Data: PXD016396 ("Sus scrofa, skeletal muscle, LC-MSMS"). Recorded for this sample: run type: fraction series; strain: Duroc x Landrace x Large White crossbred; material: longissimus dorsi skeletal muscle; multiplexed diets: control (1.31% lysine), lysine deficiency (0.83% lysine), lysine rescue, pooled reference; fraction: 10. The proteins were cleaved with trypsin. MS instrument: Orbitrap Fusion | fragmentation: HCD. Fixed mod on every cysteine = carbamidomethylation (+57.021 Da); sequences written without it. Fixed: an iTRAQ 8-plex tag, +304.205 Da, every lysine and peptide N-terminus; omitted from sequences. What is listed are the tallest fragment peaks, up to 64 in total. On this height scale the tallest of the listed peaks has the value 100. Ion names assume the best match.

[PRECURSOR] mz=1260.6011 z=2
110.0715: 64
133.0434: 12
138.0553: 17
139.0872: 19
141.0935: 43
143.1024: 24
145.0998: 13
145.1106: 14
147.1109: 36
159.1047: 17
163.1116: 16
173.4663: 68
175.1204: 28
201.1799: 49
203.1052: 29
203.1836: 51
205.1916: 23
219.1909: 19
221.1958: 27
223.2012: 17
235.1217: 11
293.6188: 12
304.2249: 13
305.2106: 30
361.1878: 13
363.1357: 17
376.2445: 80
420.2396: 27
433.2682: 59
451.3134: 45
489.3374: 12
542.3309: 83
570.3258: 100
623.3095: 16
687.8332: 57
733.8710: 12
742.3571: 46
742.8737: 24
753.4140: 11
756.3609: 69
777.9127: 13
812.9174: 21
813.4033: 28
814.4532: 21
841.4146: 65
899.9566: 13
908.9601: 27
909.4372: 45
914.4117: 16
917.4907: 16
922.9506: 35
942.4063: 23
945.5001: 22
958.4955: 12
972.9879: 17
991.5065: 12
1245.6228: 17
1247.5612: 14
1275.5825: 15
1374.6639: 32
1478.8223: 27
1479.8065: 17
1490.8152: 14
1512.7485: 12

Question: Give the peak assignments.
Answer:
ion	m/z
imm(H)	110.0715
imm(C(cam))	133.0434
y2	203.1052
internal-HP	235.1217
whole tag	305.2106
y3	363.1357
b1	376.2445
b2	433.2682
a3	542.3309
b3	570.3258
b9++	687.8332
b10++	756.3609
b11++	812.9174
b5	814.4532
b12++	841.4146
b13++	922.9506
b6	945.5001
y9-H2O	991.5065
b8	1245.6228
y11	1275.5825
b9	1374.6639

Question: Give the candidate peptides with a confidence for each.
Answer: AGHPFMWNEHLGYVLTCPS, probability 99%